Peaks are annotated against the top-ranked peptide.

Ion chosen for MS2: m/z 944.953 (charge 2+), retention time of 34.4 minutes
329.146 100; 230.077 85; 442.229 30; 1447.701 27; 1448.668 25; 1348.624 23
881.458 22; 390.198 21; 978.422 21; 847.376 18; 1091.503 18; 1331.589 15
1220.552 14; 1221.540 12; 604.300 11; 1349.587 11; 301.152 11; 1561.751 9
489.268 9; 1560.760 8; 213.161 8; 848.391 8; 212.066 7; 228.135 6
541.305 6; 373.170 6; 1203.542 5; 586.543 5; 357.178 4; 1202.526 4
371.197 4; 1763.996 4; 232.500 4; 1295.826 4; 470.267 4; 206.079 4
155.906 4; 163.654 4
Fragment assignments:
y3	390.198
y4	489.268
y5	604.300
y7	847.376
y8	978.422
y9	1091.503
y10	1220.552
y11	1348.624
y12	1447.701
y13	1560.760
b2	230.077
b3	329.146
b4	442.229
b5	541.305
y3-NH3	373.170
y10-H2O	1202.526
y10-NH3	1203.542
y11-NH3	1331.589
b2-H2O	212.066
a3	301.152
internal VI	213.161
internal VQ	228.135
internal VQE	357.178
y13 isotope	1561.751
Peptide call: DNVIVQEIMNEDVNEK
Certainty: firm, 99%
Other possibilities: nothing close
Matched intensity: 80%
Backbone bonds with an ion: 11 of 15

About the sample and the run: Sample details: organism: Plasmodium falciparum; strain: NF54; extract: streptavidin pull-down of biotinylated proteins; method: nanoLC-MS/MS Orbitrap Exploris 480 DDA positive mode. Protein cleavage by trypsin. Fragmentation mode: HCD.